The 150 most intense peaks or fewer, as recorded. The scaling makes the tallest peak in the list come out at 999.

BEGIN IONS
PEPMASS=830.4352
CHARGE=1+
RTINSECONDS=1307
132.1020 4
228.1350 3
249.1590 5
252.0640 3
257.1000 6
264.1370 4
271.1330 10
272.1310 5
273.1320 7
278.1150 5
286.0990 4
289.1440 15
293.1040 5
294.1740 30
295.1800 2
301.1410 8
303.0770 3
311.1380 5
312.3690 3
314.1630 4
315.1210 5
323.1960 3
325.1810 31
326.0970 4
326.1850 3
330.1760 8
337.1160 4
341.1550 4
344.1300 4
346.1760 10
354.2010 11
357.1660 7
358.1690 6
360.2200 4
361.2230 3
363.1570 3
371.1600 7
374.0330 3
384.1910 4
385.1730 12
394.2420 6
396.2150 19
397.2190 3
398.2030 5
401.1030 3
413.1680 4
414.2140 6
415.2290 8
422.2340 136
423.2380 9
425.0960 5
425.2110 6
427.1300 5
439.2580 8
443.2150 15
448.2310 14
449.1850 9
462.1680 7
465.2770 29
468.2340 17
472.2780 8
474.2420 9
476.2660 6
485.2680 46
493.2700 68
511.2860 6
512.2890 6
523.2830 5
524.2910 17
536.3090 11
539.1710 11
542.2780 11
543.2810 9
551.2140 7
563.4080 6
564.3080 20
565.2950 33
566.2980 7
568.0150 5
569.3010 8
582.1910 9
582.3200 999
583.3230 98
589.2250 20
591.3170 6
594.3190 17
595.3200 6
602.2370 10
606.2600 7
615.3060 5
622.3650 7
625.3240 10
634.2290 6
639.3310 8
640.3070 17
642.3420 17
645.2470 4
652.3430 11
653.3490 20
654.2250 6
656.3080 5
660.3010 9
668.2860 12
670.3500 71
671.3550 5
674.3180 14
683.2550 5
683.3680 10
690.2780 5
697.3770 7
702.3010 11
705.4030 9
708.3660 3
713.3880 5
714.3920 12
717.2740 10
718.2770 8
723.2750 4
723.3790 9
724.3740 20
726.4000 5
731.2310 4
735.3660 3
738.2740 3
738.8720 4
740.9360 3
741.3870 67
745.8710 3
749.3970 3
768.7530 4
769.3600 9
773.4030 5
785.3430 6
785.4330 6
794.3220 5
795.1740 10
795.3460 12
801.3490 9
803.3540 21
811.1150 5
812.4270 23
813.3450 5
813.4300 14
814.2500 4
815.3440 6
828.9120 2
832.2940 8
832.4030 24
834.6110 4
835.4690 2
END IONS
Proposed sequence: FTPPVQAA [firm, 99%]
Molecular formula: C39H59N9O11
Theoretical neutral mass: 829.4334 Da
Precursor error: -6.6 ppm
Bond coverage: 6 of 7
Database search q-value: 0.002
Species: Homo sapiens
Measured neutral mass: 829.428 Da
Stretches of unproven order: P4-V5
Peak labels: y3 = 289.14 | y5 = 485.27 | y6 = 582.32 | y7 = 683.37 | b3 = 346.18 | b6 = 670.35 | b7 = 741.39 | y3-H2O = 271.13 | y6-NH3 = 565.30 | b4-H2O = 425.21 | b6-H2O = 652.34 | b7-H2O = 723.38 | a7 = 713.39 | precursor-H2O = 812.43 | internal VQ = 228.14 | internal PPV = 294.17 | internal PVQ = 325.18 | internal PVQA = 396.22 | internal PPVQ = 422.23 | internal PPVQA = 493.27 | internal PPV isotope = 295.18 | internal PVQ isotope = 326.19 | internal PVQA isotope = 397.22 | internal PPVQ isotope = 423.24 | y6-NH3 isotope = 566.30 | y6 isotope = 583.32 | b6 isotope = 671.36 | precursor-H2O isotope = 813.43

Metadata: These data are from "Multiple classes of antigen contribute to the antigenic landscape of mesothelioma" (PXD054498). The specimen is from Homo sapiens. Sample details: material: pleural effusion cells; clinical group: epithelioid malignant pleural mesothelioma; extract: HLA class I peptides (W6/32 immunoprecipitation). No protease was used to prepare these peptides. MS instrument: Bruker Daltonics timsTOF series.